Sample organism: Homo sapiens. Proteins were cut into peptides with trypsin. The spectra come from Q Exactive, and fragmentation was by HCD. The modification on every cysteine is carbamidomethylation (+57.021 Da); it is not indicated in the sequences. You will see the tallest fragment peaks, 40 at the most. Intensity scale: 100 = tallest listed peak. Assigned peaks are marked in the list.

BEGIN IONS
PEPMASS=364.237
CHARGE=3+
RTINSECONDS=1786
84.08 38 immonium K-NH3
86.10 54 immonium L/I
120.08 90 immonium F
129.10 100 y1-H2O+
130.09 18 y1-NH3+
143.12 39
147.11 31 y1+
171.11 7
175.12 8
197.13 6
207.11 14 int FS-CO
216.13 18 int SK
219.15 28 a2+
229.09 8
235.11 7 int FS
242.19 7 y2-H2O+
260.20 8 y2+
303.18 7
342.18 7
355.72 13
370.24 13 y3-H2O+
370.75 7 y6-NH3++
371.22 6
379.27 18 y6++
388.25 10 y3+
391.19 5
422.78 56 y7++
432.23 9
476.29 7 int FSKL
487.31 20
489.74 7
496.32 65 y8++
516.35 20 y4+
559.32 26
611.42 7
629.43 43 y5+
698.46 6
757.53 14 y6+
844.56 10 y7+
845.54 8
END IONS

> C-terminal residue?
Lysine, symbol K.

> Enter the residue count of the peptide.
Residues: 9.

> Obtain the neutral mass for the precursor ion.
From (m/z − 1.00728) × 3 we get 1089.689 Da.

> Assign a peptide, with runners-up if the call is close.
VFSKLKQLK, 0.99

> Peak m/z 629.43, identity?
For m/z 629.43, the assignment is y5+: the last 5 residues (LKQLK), charge 1+.